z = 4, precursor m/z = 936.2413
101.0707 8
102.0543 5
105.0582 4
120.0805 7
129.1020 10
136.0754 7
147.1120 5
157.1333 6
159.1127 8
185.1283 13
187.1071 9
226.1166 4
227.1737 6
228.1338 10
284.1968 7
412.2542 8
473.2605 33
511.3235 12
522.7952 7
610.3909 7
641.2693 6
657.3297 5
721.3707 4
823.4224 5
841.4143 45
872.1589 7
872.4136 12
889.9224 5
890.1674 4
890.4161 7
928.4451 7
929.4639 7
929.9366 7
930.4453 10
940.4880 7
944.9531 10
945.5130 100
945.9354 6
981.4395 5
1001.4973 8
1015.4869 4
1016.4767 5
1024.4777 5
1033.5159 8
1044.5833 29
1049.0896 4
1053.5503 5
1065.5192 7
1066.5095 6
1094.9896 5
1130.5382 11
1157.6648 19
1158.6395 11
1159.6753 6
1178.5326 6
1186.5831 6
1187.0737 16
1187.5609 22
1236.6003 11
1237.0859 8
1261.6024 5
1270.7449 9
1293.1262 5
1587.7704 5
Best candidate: ALVQVVNC[Carbamidomethyl]N[Deamidated]GERVFDGELQEGGVLIVPQNFAVAAK
Confidence: likely, 75%
Runners-up: ALVQVVN[Deamidated]C[Carbamidomethyl]NGERVFDGELQEGGVLIVPQNFAVAAK (long shot, 10%)
The doubt is over which residue is modified.
Precursor neutral mass: 3740.936 Da
Annotated peaks under the best match: imm(Q) at 101.0707 | imm(E) at 102.0543 | imm(F) at 120.0805 | y1-H2O+ at 129.1020 | y1+ at 147.1120 | a2+ at 157.1333 | b2+ at 185.1283 | PQ internal at 226.1166 | LI internal at 227.1737 | VQ internal at 228.1338 | b3+ at 284.1968 | b4+ at 412.2542 | y9++ at 473.2605 | b5+ at 511.3235 | y10++ at 522.7952 | b6+ at 610.3909 | b17++ at 944.9531 | y9+ at 945.5130 | b18++ at 1001.4973 | y10+ at 1044.5833 | b19++ at 1065.5192 | y11+ at 1157.6648 | b22-NH3++ at 1178.5326 | b22++ at 1187.0737 | b23++ at 1236.6003 | y12+ at 1270.7449 | b24++ at 1293.1262

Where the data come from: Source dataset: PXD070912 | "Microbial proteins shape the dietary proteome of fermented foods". Recorded for this sample: material: tempeh; extract: SDS lysate, S-Trap tryptic peptides. The proteins underwent trypsin digestion. MS instrument: Orbitrap Exploris 480 | fragmentation: HCD.